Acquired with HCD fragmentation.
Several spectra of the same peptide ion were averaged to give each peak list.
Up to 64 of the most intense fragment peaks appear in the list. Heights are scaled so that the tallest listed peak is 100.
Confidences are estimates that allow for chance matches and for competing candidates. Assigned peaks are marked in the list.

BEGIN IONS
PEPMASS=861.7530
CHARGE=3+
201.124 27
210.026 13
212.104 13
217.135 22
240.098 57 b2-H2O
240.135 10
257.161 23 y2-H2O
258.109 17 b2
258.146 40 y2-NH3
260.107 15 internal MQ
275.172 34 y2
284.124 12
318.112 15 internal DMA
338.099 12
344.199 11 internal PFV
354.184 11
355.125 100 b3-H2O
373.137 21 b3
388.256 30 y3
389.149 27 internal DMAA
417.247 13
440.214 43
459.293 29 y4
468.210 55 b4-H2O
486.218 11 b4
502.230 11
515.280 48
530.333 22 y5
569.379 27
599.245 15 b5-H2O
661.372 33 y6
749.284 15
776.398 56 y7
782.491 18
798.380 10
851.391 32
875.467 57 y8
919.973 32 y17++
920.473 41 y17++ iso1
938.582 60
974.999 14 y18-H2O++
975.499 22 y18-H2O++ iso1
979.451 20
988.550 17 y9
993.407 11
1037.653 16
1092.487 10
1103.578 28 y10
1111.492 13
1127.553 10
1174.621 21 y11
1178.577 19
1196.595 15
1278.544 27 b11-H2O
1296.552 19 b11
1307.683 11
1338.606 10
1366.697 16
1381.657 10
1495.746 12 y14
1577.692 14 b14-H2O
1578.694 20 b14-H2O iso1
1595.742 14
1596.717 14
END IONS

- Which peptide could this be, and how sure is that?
  EQDLMQPFVEGLADIVDMAAIQK with a sodium ion in place of a proton (+21.982 Da); the site is not settled, 0.99

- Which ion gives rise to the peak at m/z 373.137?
  The peak at m/z 373.137 belongs to b3, i.e. the first 3 residues (EQD), charge 1+.